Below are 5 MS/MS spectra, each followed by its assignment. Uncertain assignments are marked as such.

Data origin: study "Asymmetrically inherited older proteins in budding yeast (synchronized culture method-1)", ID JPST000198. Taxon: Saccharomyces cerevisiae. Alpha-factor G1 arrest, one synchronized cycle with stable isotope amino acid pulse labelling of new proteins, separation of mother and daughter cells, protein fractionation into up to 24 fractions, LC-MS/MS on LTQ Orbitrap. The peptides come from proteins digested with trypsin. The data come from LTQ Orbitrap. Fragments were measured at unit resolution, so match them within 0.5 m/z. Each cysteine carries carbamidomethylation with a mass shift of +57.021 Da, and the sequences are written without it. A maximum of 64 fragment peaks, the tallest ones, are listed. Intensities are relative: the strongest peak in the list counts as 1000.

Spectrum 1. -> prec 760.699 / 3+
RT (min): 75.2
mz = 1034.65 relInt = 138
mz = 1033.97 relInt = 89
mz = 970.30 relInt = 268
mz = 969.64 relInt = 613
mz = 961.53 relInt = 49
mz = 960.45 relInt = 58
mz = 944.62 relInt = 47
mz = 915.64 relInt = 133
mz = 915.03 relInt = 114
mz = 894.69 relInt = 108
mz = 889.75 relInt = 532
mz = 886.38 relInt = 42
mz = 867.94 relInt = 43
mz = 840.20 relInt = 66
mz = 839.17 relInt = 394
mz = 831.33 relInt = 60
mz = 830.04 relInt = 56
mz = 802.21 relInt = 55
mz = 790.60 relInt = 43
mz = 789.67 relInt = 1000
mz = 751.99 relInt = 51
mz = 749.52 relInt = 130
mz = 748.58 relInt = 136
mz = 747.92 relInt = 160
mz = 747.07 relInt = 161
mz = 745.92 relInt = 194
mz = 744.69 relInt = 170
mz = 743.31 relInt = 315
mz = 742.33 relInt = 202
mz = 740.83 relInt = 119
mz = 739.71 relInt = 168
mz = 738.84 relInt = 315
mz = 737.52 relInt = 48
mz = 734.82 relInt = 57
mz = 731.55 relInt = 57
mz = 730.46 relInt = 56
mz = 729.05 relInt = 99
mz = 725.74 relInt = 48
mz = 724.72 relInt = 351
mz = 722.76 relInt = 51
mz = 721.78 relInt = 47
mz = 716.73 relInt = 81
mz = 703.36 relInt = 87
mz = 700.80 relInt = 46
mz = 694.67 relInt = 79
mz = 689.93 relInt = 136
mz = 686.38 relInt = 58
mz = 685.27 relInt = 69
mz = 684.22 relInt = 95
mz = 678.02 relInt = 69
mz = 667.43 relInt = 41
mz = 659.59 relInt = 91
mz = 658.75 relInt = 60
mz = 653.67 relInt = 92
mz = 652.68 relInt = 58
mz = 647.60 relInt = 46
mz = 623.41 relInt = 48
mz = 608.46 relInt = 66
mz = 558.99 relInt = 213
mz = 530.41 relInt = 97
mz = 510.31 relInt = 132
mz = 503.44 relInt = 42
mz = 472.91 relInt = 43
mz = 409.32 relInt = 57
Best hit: GGVECTVTCTVGDLHAITPHR
Certainty: 0.99
Competing matches: n/a
Modified residues: only the fixed ones | Chemical formula: C94H154N30O32S2 | Bonds covered: 14 of 20 | Source protein: Pro-apoptotic serine protease NMA111 (NMA111, P53920) | Organism: Saccharomyces cerevisiae
Annotated peaks:
* 789.67 = y(14)++
* 969.64 = y(17)++
* 889.75 = y(16)++
* 839.17 = y(15)++
* 738.84 = y(13)++
* 558.99 = y(10)++
* 689.93 = y(18)+++
* 510.31 = y(4)
* 530.41 = y(9)++
* 1033.97 = y(18)++
* 703.36 = b(7)
* 608.46 = y(11)++
* 831.33 = y(7)
* 409.32 = y(3)
* 623.41 = y(5)
* 944.62 = y(8)

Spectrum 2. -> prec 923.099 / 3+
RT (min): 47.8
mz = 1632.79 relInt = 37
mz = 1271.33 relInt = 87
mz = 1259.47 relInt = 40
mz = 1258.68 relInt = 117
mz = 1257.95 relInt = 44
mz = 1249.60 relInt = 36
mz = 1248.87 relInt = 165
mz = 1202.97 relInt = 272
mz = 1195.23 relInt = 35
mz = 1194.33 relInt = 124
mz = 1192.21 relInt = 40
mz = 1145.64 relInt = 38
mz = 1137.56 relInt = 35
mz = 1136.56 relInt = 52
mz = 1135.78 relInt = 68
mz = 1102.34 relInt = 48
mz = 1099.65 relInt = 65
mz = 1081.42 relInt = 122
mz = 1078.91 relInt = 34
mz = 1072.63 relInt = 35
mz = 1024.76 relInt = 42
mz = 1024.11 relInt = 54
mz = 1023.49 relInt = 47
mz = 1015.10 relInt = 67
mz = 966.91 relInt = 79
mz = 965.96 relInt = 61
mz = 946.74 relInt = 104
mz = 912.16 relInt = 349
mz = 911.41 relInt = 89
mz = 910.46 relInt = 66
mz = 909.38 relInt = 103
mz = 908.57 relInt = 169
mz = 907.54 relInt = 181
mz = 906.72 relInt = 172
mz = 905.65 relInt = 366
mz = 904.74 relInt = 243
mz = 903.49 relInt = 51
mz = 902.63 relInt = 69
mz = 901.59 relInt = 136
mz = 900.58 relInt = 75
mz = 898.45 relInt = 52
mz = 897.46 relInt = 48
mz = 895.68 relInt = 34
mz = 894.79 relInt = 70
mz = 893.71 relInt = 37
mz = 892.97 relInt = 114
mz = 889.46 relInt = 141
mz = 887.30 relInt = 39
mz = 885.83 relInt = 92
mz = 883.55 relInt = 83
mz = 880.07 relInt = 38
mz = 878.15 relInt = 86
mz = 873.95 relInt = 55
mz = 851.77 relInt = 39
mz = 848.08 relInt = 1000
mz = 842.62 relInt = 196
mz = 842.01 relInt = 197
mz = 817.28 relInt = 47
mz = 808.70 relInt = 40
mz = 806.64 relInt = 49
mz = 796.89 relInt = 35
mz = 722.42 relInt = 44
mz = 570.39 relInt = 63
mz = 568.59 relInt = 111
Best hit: IIHNEDDNNSHVEDSQNHVNAIPR
Certainty: 0.99
Competing matches: n/a
Modified residues: none | Chemical formula: C113H175N39O43 | Bonds covered: 12 of 23 | Source protein: F-box protein YLR352W (YLR352W, Q06479) | Organism: Saccharomyces cerevisiae
Annotated peaks:
* 848.08 = y(22)+++
* 1202.97 = y(21)++
* 1248.87 = b(22)++
* 1081.42 = y(19)++
* 568.59 = y(15)+++ or y(10)++
* 885.83 = y(23)+++
* 1271.33 = y(22)++
* 1135.78 = y(10)
* 1099.65 = b(19)++
* 570.39 = y(5)
* 965.96 = y(17)++
* 806.64 = y(7)
* 1023.49 = y(18)++
* 722.42 = b(6)
* 1192.21 = b(21)++
* 1145.64 = y(20)++
* 1632.79 = b(14)

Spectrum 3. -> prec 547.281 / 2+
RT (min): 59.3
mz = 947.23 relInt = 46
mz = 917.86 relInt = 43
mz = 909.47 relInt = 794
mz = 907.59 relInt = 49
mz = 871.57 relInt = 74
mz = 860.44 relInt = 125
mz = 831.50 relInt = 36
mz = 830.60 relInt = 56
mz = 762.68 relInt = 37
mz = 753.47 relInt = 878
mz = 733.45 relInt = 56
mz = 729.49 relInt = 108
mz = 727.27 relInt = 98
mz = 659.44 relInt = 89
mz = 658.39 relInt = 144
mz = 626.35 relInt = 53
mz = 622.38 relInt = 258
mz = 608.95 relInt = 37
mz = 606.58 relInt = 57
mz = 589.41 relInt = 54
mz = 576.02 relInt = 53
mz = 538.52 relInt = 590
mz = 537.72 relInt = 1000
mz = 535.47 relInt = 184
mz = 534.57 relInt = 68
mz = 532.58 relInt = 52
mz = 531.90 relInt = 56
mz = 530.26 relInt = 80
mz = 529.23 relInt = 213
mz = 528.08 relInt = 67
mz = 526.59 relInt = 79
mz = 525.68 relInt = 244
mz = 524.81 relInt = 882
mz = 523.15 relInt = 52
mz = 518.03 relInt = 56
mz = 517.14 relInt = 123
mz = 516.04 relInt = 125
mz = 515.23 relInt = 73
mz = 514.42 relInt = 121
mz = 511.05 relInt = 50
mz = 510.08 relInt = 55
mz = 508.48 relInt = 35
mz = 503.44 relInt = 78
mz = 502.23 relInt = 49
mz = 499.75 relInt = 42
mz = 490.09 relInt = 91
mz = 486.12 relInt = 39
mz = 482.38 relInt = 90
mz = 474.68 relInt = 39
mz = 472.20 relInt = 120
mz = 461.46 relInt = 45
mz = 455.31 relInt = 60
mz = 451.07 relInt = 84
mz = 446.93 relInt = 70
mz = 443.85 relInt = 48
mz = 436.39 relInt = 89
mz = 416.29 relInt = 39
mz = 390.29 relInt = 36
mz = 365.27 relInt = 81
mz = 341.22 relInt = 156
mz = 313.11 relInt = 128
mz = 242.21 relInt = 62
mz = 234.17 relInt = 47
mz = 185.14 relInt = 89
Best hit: ALGVMWAMSK
Certainty: 0.99
Competing matches: n/a
Modified residues: none | Chemical formula: C49H80N12O12S2 | Bonds covered: 7 of 9 | Source protein: Protein CAJ1 (CAJ1, P39101) | Organism: Saccharomyces cerevisiae
Annotated peaks:
* 753.47 = y(6)
* 909.47 = y(8)
* 622.38 = y(5)
* 341.22 = b(4)
* 658.39 = b(6)
* 860.44 = b(8)
* 472.20 = b(5)
* 729.49 = b(7)
* 185.14 = b(2)
* 436.39 = y(4)
* 365.27 = y(3)
* 242.21 = b(3)
* 234.17 = y(2)

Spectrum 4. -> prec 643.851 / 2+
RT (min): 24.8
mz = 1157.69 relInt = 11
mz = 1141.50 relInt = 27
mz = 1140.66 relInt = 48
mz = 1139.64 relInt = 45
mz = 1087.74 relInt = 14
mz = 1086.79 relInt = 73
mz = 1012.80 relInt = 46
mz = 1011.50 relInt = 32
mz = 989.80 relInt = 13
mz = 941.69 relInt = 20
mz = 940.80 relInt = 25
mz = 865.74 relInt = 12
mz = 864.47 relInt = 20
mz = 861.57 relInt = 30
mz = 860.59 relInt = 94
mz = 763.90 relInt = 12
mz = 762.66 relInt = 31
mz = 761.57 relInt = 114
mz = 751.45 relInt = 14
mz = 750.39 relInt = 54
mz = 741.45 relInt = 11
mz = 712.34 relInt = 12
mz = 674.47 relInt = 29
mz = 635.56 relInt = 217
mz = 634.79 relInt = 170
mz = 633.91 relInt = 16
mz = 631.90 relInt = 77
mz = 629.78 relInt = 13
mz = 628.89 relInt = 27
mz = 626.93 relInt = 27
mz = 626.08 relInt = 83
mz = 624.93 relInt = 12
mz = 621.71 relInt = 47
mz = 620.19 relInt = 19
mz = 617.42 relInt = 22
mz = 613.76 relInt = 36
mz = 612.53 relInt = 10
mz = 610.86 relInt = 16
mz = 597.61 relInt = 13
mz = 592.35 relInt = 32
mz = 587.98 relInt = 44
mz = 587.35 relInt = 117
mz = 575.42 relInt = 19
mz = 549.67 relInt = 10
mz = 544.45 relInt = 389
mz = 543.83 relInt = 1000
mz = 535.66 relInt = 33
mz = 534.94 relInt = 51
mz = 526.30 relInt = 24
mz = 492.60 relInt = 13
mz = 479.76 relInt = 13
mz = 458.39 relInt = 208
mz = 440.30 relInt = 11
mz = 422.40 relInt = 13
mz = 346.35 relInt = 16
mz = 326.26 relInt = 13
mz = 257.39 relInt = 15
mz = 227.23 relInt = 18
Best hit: ISPEVSVNDAKK
Certainty: 0.99
Competing matches: n/a
Modified residues: none | Chemical formula: C55H95N15O20 | Bonds covered: 7 of 11 | Source protein: Peroxiredoxin DOT5 (DOT5, P40553) | Organism: Saccharomyces cerevisiae
Annotated peaks:
* 543.83 = y(10)++
* 634.79 = parent-H2O++
* 587.35 = y(11)++
* 761.57 = y(7)
* 860.59 = y(8)
* 1086.79 = y(10)
* 534.94 = y(10)-H2O++
* 1140.66 = b(11)
* 1012.80 = b(10)
* 762.66 = y(7) M+1
* 861.57 = y(8) M+1
* 674.47 = y(6)
* 1141.50 = b(11) M+1
* 526.30 = b(5)
* 1087.74 = y(10) M+1

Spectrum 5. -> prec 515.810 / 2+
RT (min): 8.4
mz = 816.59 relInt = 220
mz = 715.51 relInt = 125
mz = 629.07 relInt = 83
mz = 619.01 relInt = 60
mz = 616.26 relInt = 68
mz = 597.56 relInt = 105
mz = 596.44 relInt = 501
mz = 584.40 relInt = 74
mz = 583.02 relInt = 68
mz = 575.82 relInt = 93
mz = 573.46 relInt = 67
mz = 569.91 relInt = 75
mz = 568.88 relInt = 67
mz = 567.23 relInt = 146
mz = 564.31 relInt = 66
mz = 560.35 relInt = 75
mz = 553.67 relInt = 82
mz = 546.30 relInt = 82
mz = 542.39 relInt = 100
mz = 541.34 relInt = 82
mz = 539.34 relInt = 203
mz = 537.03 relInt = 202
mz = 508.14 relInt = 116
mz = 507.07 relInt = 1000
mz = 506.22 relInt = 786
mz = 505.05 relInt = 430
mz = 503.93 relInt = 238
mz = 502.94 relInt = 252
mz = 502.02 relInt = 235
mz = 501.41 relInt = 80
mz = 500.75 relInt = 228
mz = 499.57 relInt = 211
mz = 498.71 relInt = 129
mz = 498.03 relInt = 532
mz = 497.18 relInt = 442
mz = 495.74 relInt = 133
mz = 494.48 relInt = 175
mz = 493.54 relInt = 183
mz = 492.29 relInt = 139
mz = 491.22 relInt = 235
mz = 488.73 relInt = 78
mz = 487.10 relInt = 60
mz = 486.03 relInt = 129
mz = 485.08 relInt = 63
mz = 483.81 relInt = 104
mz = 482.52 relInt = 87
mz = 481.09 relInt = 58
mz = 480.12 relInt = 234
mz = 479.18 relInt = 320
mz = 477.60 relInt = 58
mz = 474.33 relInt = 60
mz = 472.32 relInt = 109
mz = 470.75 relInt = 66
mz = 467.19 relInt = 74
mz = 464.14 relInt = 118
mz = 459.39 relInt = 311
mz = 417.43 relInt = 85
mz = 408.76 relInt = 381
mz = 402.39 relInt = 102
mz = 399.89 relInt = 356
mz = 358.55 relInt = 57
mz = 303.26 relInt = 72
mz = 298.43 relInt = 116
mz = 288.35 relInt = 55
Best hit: no confident match